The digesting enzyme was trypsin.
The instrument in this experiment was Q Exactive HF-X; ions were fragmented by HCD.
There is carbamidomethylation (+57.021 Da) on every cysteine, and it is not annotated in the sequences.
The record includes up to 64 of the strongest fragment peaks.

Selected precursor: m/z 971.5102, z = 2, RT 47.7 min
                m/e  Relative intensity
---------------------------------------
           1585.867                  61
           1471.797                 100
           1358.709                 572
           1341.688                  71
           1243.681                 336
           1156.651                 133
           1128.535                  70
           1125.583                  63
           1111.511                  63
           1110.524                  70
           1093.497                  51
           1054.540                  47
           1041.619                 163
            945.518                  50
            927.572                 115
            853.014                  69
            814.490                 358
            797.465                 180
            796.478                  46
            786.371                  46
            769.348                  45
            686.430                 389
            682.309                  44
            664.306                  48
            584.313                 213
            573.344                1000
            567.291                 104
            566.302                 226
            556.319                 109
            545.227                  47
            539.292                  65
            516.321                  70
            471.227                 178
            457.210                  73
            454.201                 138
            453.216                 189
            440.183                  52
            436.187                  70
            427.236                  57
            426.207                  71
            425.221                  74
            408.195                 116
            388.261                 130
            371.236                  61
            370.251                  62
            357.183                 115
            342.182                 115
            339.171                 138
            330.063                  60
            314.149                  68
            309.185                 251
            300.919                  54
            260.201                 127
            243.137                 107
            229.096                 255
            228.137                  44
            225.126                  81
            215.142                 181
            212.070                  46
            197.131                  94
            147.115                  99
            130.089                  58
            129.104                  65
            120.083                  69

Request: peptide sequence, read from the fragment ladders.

Precursor: m/z 971.5102; charge: 2+; neutral mass: 1941.006 Da.

Here is the y series, read from the C-terminus and starting from water plus a proton (19.018):
y1 147.115: +128.097 = K
y2 260.201: +113.086 = L/I
y3 388.261: +128.060 = Q
y4 516.321: +128.060 = Q
y5 573.344: +57.023 = G
y6 686.430: +113.086 = L/I
y7 814.490: +128.060 = Q
y8 927.572: +113.082 = L/I
y9 1041.619: +114.047 = N
y10 1156.651: +115.032 = D
y11 1243.681: +87.030 = S
y12 1358.709: +115.028 = D
y13 1471.797: +113.088 = L/I
What is left from the last y ion to MH+: 470.22 = residues left unassigned

b series | from N-terminus | start H+ (1.007):
b2 243.137: +242.130 = a gap that may be E + L/I, or K + N (this step gives no order)
b3 357.183: +114.046 = N
b4 471.227: +114.044 = N
b5 584.313: +113.086 = L/I
b7 786.371: +202.058 = a gap that may be A + M, or D + S (this step gives no order)
b(n) 1128.535: +342.164 = a gap that may be R + W (this step gives no order)

Reading, N- to C-terminus: [242.130]NNLDSDNLQLGQQLK (unresolved stretches are given as masses). L = Leu or Ile.

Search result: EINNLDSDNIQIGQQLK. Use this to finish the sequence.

242.130 Da is EI, whose residues add up to 242.127.
Whole peptide: calculated 1940.980 Da, measured 1941.006.

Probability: 99%
Explained peaks: 147.115 [y1], 260.201 [y2], 388.261 [y3], 516.321 [y4], 573.344 [y5], 686.430 [y6], 814.490 [y7], 927.572 [y8], 1041.619 [y9], 1156.651 [y10], 1243.681 [y11], 1358.709 [y12], 1471.797 [y13], 243.137 [b2], 357.183 [b3], 471.227 [b4], 584.313 [b5], 786.371 [b7], 1128.535 [b10], 129.104 [y1-H2O], 130.089 [y1-NH3], 370.251 [y3-H2O], 371.236 [y3-NH3], 556.319 [y5-NH3], 797.465 [y7-NH3], 1341.688 [y12-NH3], 225.126 [b2-H2O], 339.171 [b3-H2O], 453.216 [b4-H2O], 454.201 [b4-NH3], 566.302 [b5-H2O], 567.291 [b5-NH3], 682.309 [b6-NH3], 769.348 [b7-NH3], 1110.524 [b10-H2O], 1111.511 [b10-NH3], 215.142 [a2], 228.137 [int IN], 229.096 [int NN], 314.149 [int GQQ], 342.182 [int INN], 427.236 [int QIGQ], 457.210 [int NNLD]